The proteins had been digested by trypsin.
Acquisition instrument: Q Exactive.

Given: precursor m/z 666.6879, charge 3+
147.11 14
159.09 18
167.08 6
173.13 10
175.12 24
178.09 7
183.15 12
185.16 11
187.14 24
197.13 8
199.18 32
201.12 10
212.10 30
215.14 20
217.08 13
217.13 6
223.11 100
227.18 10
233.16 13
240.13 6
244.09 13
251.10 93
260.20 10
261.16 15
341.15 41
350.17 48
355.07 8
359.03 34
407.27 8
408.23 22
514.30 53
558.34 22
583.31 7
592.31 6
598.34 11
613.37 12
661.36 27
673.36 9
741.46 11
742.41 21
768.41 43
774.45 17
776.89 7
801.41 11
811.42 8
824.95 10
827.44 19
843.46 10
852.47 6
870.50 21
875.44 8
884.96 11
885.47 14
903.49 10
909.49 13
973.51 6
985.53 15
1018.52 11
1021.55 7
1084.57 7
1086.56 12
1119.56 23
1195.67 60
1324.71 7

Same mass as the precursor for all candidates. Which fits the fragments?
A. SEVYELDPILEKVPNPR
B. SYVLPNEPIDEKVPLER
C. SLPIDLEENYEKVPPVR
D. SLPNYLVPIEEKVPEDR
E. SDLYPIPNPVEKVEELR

B, sequence SYVLPNEPIDEKVPLER.

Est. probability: 0.99
Fragment ions: y1 = 175.12 | y4 = 514.30 | y5 = 613.37 | y6 = 741.46 | y7 = 870.50 | y8 = 985.53 | y10 = 1195.67 | y10^2+ = 598.34 | y11 = 1324.71 | y13^2+ = 768.41 | y14^2+ = 824.95 | b2 = 251.10 | b3 = 350.17 | a2 = 223.11 | internal VP = 197.13 | internal PN = 212.10 | internal NE = 244.09 | internal PNE = 341.15 | internal PIDEK = 583.31